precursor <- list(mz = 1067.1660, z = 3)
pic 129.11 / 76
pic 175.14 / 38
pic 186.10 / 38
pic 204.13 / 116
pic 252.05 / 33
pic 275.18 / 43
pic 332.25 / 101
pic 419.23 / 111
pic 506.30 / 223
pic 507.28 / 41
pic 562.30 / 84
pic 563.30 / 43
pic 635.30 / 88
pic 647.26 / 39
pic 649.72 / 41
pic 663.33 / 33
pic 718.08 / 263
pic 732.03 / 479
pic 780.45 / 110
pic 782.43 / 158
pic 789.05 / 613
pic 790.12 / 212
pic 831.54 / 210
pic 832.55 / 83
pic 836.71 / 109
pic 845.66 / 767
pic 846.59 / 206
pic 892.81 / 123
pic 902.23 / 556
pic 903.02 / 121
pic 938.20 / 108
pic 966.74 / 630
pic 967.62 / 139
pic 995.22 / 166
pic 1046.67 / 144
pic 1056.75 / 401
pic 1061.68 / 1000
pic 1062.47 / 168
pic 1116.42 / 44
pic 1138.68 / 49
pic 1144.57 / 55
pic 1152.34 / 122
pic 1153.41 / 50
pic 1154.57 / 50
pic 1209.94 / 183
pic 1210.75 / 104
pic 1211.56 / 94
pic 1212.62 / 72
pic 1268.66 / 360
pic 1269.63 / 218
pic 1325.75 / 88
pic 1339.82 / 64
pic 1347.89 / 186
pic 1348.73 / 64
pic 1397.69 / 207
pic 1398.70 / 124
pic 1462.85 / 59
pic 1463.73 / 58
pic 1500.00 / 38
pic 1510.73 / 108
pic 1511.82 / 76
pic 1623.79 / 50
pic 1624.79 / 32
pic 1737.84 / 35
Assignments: 204.13 = y_2, 275.18 = y_3, 332.25 = y_4, 419.23 = y_5, 506.30 = y_6, 635.30 = y_7, 782.43 = y_8, 1211.56 = y_12, 1268.66 = y_13, 1397.69 = y_14, 1510.73 = y_15, 1623.79 = y_16, 1737.84 = y_17, 938.20 = y_18^2+, 562.30 = b_4, 1325.75 = b_10, 663.33 = b_10^2+, 1462.85 = b_11, 732.03 = b_11^2+, 789.05 = b_12^2+, 845.66 = b_13^2+, 902.23 = b_14^2+, 966.74 = b_15^2+, 995.22 = b_16^2+, 1152.34 = b_19^2+, 1209.94 = b_20^2+, 1347.89 = b_22^2+, 129.11 = y_1-H2O, 1144.57 = b_9-H2O, 507.28 = y_6 M+1, 1212.62 = y_12 M+1, 1269.63 = y_13 M+1, 1398.70 = y_14 M+1, 1463.73 = b_11 M+1, 1511.82 = y_15 M+1, 1624.79 = y_16 M+1
Possible sequences:
1. M(diox)RLEKEIETYHNLLEGGQEDFESSGAGK [0.85]
2. something else [0.15]
Mods: dioxidation on M1 | Error: -0.4 ppm | Explained intensity: 62% | Bond coverage: 16 of 27 | Source protein: Keratin, type I cytoskeletal 9 (KRT9, P35527) | Species: Homo sapiens | Residues whose order the peaks leave open: M1-E4, K5-Y10, G17-E19, G27-K28

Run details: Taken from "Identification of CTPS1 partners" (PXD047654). Sample species: Homo sapiens. Conditions of this sample: strain: HEK293T; material: cells; extract: GFP-Trap immunoprecipitate, on-bead tryptic digest. The peptides result from digestion with trypsin. Instrument: Orbitrap Fusion; fragmentation: HCD. MS2 resolution: low (0.5 m/z tolerance).